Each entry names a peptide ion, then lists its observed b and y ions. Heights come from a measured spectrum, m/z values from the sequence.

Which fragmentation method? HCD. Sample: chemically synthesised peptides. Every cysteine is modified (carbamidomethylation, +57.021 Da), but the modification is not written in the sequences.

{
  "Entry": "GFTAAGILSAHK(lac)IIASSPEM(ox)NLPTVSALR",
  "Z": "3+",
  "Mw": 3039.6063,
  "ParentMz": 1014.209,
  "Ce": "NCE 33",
  "msms": [[175.119, 12, "y1+"], [205.097, 7, "b2+"], [288.203, 5, "y2+"], [306.145, 10, "b3+"], [377.182, 4, "b4+"], [446.272, 17, "y4+"], [448.219, 6, "b5+"], [505.241, 3, "b6+"], [545.341, 3, "y5+"], [618.325, 3, "b7+"], [646.388, 5, "y6+"], [672.353, 18, "y12++"], [743.441, 100, "y7+"], [856.525, 13, "y8+"], [970.568, 20, "y9+"], [1026.537, 6, "b11+"], [1117.603, 10, "y10+"], [1226.653, 13, "b12+"], [1246.646, 4, "y11+"], [1339.737, 18, "b13+"], [1343.699, 26, "y12+"], [1430.731, 6, "y13+"], [1452.821, 10, "b14+"], [1517.763, 3, "y14+"], [1523.858, 10, "b15+"], [1610.890, 6, "b16+"], [1697.922, 4, "b17+"]]
}

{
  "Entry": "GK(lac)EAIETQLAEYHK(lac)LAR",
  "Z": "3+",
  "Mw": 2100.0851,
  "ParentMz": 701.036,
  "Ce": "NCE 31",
  "msms": [[175.119, 52, "y1+"], [246.156, 16, "y2+"], [258.145, 100, "b2+"], [348.711, 8, "y5++"], [359.240, 13, "y3+"], [387.187, 23, "b3+"], [458.225, 30, "b4+"], [494.764, 5, "y7++"], [521.774, 2, "b9++"], [530.283, 1, "y8++"], [557.293, 1, "b10++"], [586.825, 4, "y9++"], [650.854, 2, "y10++"], [696.415, 11, "y5+"], [765.899, 21, "y12++"], [822.441, 12, "y13++"], [857.960, 20, "y14++"], [859.478, 15, "y6+"], [922.481, 17, "y15++"], [929.457, 5, "b8+"], [1059.558, 41, "y8+"], [1113.579, 1, "b10+"], [1172.642, 17, "y9+"], [1300.701, 9, "y10+"], [1401.749, 4, "y11+"], [1405.685, 1, "b12+"]]
}

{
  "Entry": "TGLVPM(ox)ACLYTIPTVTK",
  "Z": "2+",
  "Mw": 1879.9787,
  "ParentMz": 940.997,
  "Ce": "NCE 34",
  "msms": [[147.113, 19, "y1+"], [159.076, 4, "b2+"], [248.160, 5, "y2+"], [272.160, 59, "b3+"], [347.229, 50, "y3+"], [448.277, 14, "y4+"], [545.329, 100, "y5+"], [1266.676, 20, "y11+"]]
}

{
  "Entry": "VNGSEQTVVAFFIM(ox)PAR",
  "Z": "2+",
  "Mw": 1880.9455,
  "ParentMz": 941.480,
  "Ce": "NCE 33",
  "msms": [[175.119, 92, "y1+"], [214.119, 34, "b2+"], [271.140, 15, "b3+"], [343.209, 60, "y3+"], [358.172, 19, "b4+"], [490.244, 36, "y4+"], [603.328, 20, "y5+"], [750.397, 30, "y6+"], [897.465, 66, "y7+"], [968.502, 63, "y8+"], [1067.571, 100, "y9+"], [1166.639, 35, "y10+"], [1267.687, 36, "y11+"], [1395.745, 29, "y12+"], [1524.788, 17, "y13+"]]
}

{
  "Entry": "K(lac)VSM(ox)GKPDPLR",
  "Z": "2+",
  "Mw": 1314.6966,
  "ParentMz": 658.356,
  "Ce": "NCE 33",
  "msms": [[175.119, 20, "y1+"], [288.203, 24, "y2+"], [299.171, 1, "y5++"], [300.192, 4, "b2+"], [466.231, 1, "b8++"], [500.283, 2, "y4+"], [534.259, 1, "b4+"], [597.336, 34, "y5+"], [931.455, 100, "b8+"]]
}

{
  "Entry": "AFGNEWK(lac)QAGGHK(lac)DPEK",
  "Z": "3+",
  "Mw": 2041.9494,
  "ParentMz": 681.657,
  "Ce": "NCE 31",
  "msms": [[147.113, 40, "y1+"], [219.113, 67, "b2+"], [276.134, 20, "b3+"], [373.208, 100, "y3+"], [390.177, 4, "b4+"], [413.209, 1, "y6++"], [441.719, 4, "y7++"], [453.211, 4, "b7++"], [470.230, 14, "y8++"], [488.235, 9, "y4+"], [505.749, 5, "y9++"], [517.241, 17, "b8++"], [519.220, 6, "b5+"], [569.778, 2, "y10++"], [669.836, 34, "y11++"], [688.351, 18, "y5+"], [762.876, 33, "y12++"], [778.368, 3, "b13++"], [825.410, 13, "y6+"], [827.397, 32, "y13++"], [882.432, 14, "y7+"], [905.415, 15, "b7+"], [912.929, 27, "y15++"], [939.453, 25, "y8+"], [986.463, 3, "y16++"], [1010.490, 28, "y9+"], [1033.474, 1, "b8+"], [1138.549, 19, "y10+"], [1338.665, 15, "y11+"], [1524.744, 3, "y12+"]]
}

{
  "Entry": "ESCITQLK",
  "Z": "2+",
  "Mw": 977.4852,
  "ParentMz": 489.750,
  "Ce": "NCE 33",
  "msms": [[147.113, 68, "y1+"], [217.082, 11, "b2+"], [260.197, 46, "y2+"], [388.255, 11, "y3+"], [489.303, 100, "y4+"], [602.387, 35, "y5+"], [762.418, 18, "y6+"], [849.450, 8, "y7+"]]
}